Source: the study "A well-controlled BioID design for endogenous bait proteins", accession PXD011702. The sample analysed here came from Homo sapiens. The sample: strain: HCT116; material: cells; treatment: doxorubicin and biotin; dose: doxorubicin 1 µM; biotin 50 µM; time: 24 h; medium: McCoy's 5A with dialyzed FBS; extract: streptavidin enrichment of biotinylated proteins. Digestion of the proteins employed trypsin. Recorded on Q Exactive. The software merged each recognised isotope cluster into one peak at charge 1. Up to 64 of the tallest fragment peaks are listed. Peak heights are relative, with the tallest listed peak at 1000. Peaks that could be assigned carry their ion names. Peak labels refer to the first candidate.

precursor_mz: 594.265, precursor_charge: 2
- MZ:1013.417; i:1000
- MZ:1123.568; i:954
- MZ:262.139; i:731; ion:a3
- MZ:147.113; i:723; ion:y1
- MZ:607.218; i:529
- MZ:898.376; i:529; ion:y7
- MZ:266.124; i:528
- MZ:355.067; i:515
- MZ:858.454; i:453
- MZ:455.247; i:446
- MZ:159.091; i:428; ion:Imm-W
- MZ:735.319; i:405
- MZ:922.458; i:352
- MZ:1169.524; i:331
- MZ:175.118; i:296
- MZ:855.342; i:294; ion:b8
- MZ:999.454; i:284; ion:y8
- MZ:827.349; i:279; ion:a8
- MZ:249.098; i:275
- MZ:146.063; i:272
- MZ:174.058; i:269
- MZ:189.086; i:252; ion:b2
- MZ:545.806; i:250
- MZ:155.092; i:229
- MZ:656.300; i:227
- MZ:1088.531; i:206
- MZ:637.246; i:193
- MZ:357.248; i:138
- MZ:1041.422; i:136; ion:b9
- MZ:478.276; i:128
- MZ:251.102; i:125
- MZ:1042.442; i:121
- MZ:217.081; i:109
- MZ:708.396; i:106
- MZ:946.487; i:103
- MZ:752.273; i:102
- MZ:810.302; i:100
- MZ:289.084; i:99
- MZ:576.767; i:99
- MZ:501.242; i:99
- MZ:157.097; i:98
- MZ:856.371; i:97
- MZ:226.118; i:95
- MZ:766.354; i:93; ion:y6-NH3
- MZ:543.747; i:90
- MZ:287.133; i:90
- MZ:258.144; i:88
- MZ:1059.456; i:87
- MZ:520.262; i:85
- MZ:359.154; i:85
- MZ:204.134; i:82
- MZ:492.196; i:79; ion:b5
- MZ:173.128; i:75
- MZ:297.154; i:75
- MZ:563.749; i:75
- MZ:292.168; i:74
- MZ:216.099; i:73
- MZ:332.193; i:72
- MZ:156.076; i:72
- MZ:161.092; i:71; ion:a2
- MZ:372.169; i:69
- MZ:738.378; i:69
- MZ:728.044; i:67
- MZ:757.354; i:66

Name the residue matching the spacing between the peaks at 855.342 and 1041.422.
Gap: 186.080 | Match: tryptophan (W) | Residue mass: 186.079

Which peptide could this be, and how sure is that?
STTDSAYEWK, very likely